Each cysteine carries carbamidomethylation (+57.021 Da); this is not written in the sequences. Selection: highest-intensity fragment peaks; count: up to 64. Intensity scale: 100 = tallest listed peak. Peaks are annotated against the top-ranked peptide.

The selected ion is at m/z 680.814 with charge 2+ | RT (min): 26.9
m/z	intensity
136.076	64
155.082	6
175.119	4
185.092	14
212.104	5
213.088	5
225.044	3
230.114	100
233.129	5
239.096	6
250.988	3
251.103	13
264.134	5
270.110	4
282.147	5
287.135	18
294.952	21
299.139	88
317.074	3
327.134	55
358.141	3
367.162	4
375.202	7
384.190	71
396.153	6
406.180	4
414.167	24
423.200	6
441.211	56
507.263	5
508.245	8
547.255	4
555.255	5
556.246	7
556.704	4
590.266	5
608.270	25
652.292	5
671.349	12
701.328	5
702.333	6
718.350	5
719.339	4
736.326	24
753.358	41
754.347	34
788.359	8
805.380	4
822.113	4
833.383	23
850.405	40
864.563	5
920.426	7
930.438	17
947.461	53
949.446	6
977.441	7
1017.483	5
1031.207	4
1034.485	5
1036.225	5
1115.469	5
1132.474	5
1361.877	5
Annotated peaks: y2 = 230.11, a2 = 299.14, y4 = 384.19, imm(Y) = 136.08, y5 = 441.21, b2 = 327.13, y10 = 947.46, y8 = 753.36, y9 = 850.41, b5 = 608.27, b3 = 414.17, y8-NH3 = 736.33, y9-NH3 = 833.38, y3 = 287.14, y10-NH3 = 930.44, int SP = 185.09, int YS = 251.10, b7-H2O = 788.36, b8 = 920.43, b9 = 977.44, int GP = 155.08, b3-H2O = 396.15, a9 = 949.45, y2-NH3 = 213.09, int SPP-H2O = 264.13, y2-H2O = 212.10, y6 = 555.26, b5-H2O = 590.27, int SPP = 282.15, y11 = 1034.49, y4-NH3 = 367.16, y3-NH3 = 270.11
Top candidate: YYSPPPTNGPGPN (confidence 99%)
Elemental formula: C62H85N15O20
Calculated monoisotopic mass: 1359.6095 Da
Share of listed intensity explained: 80%
Backbone bonds with an ion: 9 of 12
Species: Homo sapiens
Measured neutral mass: 1359.613 Da
Residues whose order the peaks leave open: P6-T7, P12-N13

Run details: Species: Homo sapiens. Fragmentation was done with HCD.